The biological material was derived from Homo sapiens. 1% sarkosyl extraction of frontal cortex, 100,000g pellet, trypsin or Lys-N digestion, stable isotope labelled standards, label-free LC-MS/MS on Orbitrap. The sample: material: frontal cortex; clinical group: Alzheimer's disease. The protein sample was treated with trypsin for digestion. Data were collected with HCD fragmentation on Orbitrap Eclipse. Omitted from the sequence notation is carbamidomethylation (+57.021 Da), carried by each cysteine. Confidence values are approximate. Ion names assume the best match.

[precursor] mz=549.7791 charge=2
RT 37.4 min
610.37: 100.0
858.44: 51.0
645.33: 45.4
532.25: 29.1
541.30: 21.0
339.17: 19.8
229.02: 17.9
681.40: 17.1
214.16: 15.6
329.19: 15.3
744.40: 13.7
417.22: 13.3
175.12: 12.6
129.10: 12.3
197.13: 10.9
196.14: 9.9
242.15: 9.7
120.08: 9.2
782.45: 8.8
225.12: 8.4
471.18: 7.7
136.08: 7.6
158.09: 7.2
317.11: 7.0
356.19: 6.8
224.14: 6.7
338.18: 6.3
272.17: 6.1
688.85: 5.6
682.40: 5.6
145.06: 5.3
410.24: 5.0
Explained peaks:
m/z 610.37: y6
m/z 681.40: y7
m/z 329.19: y3
m/z 175.12: y1
m/z 782.45: y8
m/z 471.18: b6-H2O
m/z 158.09: y1-NH3
m/z 317.11: b4
m/z 145.06: b2
Candidates, best first:
* SGGDTAPALPGR 99%
Modifications: none; Mass error: -2.6 ppm; Backbone bonds with an ion: 6 of 11; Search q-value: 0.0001; Protein's organism: Homo sapiens; Neutral mass: 1097.544 Da
Looks chimeric with: QLNVIDNQR, charge 2, m/z 550.30; its peaks: b2 242.15, b3 356.19, y3 417.22, y4 532.25, y5 645.33, y6 744.40, y7 858.44